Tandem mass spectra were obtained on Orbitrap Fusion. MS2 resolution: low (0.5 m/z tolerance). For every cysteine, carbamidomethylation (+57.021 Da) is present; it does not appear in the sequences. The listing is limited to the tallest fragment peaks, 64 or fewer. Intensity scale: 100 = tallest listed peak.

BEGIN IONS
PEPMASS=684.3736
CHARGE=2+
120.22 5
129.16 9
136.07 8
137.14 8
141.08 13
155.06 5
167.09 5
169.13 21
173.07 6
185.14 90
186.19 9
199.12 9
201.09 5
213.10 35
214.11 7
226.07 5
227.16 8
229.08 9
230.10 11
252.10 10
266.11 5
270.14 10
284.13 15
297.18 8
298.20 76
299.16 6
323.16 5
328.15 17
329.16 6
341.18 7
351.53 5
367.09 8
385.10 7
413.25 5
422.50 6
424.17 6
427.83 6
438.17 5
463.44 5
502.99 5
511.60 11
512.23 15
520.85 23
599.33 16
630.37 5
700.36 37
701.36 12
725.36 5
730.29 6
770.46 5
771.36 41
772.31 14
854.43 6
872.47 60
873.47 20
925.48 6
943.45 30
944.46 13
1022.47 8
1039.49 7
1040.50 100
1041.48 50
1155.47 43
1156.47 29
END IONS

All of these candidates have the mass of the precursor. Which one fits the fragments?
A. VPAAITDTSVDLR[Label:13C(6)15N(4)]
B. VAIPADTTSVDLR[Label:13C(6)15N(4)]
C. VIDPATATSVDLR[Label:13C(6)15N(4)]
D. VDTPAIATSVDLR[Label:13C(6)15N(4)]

C = VIDPATATSVDLR[Label:13C(6)15N(4)].

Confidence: 0.99
Peak labels:
| m/z | ion |
|---|---|
| 167.09 | y1-H2O |
| 185.14 | a2 or y1 |
| 213.10 | b2 |
| 298.20 | y2 |
| 328.15 | b3 |
| 413.25 | y3 |
| 512.23 | y4 |
| 520.85 | y10(2+) |
| 599.33 | y5 |
| 700.36 | y6 |
| 701.36 | y6 M+1 |
| 771.36 | y7 |
| 772.31 | y7 M+1 |
| 854.43 | y8-H2O |
| 872.47 | y8 |
| 873.47 | y8 M+1 |
| 925.48 | y9-H2O |
| 943.45 | y9 |
| 944.46 | y9 M+1 |
| 1022.47 | y10-H2O |
| 1040.50 | y10 |
| 1041.48 | y10 M+1 |
| 1155.47 | y11 |
| 1156.47 | y11 M+1 |